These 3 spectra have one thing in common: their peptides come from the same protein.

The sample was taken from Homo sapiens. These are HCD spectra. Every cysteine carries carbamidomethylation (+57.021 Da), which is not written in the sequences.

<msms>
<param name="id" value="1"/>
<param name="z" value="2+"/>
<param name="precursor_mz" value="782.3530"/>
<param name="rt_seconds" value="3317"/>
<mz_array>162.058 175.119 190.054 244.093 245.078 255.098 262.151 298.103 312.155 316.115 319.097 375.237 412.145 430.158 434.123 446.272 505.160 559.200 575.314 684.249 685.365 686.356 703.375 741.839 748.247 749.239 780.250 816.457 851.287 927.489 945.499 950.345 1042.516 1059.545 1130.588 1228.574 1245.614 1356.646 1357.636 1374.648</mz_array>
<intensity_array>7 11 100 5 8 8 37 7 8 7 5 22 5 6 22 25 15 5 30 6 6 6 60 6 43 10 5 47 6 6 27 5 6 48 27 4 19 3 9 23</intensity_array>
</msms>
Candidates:
#1 (+42.01)-M(+15.99)EDANEIQEALSR (confidence 99%)
What each peak is:
162.058 a1
175.119 y1
190.054 b1
244.093 NE internal
245.078 ED internal
255.098 b2-CH4SO
262.151 y2
298.103 EDA-H2O internal
316.115 EDA internal
319.097 b2
375.237 y3
430.158 EDAN internal
434.123 b3
446.272 y4
505.160 b4
575.314 y5
684.249 b6-CH4SO
685.365 y6-H2O
686.356 y6-NH3
703.375 y6
748.247 b6
816.457 y7
927.489 y8-H2O
945.499 y8
1042.516 y9-NH3
1059.545 y9
1130.588 y10
1228.574 y11-NH3
1245.614 y11
1356.646 y12-H2O
1357.636 y12-NH3
1374.648 y12

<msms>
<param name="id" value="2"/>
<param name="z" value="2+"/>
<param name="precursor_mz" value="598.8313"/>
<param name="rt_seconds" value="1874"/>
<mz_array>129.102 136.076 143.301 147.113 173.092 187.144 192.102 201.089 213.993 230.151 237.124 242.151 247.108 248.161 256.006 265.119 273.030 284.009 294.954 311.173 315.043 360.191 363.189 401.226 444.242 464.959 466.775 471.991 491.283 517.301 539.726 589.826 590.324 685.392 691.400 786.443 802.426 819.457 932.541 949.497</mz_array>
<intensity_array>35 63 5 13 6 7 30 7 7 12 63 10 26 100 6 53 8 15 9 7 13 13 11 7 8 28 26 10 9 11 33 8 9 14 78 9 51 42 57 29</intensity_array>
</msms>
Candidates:
#1 YTIQSLKDTK (confidence 99%)
What each peak is:
129.102 y1-H2O
136.076 imm Y
147.113 y1
230.151 y2-H2O
237.124 a2
242.151 IQ internal
247.108 b2-H2O
248.161 y2
265.119 b2
360.191 b3-H2O
363.189 y3
401.226 y7-H2O²⁺
466.775 y8²⁺
491.283 y4
517.301 y9²⁺
589.826 precursor-H2O²⁺
590.324 precursor-H2O²⁺ M+1
691.400 y6
802.426 y7-NH3
819.457 y7
932.541 y8
949.497 b8

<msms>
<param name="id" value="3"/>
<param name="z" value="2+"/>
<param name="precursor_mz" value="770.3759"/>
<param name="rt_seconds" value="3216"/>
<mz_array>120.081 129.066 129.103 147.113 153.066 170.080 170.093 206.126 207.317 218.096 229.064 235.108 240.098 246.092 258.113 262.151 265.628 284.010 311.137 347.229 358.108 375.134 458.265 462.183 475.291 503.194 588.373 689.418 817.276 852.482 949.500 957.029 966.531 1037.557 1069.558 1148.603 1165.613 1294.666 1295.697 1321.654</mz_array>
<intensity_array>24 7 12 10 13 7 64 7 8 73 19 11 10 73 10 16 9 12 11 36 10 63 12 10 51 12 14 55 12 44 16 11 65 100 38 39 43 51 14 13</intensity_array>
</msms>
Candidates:
#1 NMEQANYTIQSLK (confidence 99%)
What each peak is:
129.103 y1-H2O
147.113 y1
218.096 a2
229.064 b2-NH3
246.092 b2
347.229 y3
358.108 b3-NH3
375.134 b3
458.265 y4-NH3
475.291 y4
503.194 b4
588.373 y5
689.418 y6
852.482 y7
949.500 y8-NH3
966.531 y8
1037.557 y9
1148.603 y10-NH3
1165.613 y10
1294.666 y11

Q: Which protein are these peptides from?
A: Charged multivesicular body protein 5 (CHMP5, Q9NZZ3).

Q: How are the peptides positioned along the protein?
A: NMEQANYTIQSLK (88-100), YTIQSLKDTK (94-103), MEDANEIQEALSR (139-151).

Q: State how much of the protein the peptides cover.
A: 13% of the sequence (29 out of 219 residues).